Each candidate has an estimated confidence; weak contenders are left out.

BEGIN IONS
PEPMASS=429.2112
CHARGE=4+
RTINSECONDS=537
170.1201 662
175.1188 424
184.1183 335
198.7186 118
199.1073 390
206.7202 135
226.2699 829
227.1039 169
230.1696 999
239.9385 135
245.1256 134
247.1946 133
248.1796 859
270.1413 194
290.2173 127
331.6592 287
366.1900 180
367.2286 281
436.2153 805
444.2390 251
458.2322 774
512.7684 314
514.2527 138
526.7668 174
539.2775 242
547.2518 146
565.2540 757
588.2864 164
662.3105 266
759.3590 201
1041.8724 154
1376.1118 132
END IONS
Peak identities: 175.1188 (y1), 436.2153 (y4), 565.2540 (y5), 662.3105 (y6), 331.6592 (y6(2+)), 588.2864 (y10(2+)), 367.2286 (b1), 184.1183 (b1(2+)), 539.2775 (b3), 270.1413 (b3(2+)), 759.3590 (b5), 458.2322 (b6(2+)), 526.7668 (b7(2+)), 245.1256 (y2-NH3), 547.2518 (y5-H2O), 199.1073 (int(PE-CO)), 227.1039 (int(PE)), 514.2527 (int(GYRH)), 230.1696 (whole tag)
Call: (+229.16)-HGDGYRHPESSSR
Posterior probability: 99%
PTMs: a TMT 6/10/11-plex tag on the N-terminus
Formula: C68[13C]4H109N24[15N]O24
Monoisotopic mass: 1712.8182 Da
Mass error: -1.5 ppm
Backbone bonds with an ion: 8 of 12
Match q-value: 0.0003
Protein: ATP-dependent RNA helicase DDX42 (DDX42, Q86XP3)
Organism: Homo sapiens

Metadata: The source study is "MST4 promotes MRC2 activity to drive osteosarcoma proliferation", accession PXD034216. The specimen is from Homo sapiens. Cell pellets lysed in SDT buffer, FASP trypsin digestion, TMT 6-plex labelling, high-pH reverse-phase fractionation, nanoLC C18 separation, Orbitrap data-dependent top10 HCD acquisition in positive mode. Sample details: strain: SaOS-2; material: osteosarcoma cells; tmt mix: MST4 overexpression and empty vector control, three replicates each. Digested with trypsin. The spectra come from Orbitrap Fusion, and fragmentation was by HCD.